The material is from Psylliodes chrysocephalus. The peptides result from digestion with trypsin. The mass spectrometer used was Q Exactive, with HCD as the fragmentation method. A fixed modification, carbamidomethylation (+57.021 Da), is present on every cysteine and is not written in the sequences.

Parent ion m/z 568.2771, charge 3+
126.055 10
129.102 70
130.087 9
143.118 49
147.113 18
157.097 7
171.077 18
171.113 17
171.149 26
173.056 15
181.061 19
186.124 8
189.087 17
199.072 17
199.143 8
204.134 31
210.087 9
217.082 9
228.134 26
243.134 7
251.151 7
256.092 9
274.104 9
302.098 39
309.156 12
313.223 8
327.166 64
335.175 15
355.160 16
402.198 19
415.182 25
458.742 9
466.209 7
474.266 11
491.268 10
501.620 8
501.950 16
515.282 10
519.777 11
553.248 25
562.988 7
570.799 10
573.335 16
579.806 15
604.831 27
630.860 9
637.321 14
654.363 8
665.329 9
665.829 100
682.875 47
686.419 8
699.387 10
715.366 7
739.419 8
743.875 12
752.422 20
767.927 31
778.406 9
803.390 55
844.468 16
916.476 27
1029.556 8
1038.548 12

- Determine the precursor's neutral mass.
  Computed: 1701.809 Da. Method: (m/z − 1.00728) × 3.

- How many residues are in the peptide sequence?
  Residues: 16.

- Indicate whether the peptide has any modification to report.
  Modifications to report: none.

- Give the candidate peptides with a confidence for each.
  1. ESGVGDELIHLSMMGK [99%]

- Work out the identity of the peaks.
  129.102 is y1-H2O; 130.087 is y1-NH3; 147.113 is y1; 186.124 is y2-H2O; 189.087 is a2; 199.072 is b2-H2O; 204.134 is y2; 217.082 is b2; 256.092 is b3-H2O; 274.104 is b3; 302.098 is int. GDE; 335.175 is y3; 355.160 is b4-H2O; 402.198 is y7++; 415.182 is int. GDEL; 458.742 is y8++; 515.282 is y9++; 553.248 is y5; 570.799 is y10-H2O++; 579.806 is y10++; 637.321 is y11++; 665.829 is y12++; 715.366 is y13++; 743.875 is y14++; 803.390 is y7; 916.476 is y8; 1029.556 is y9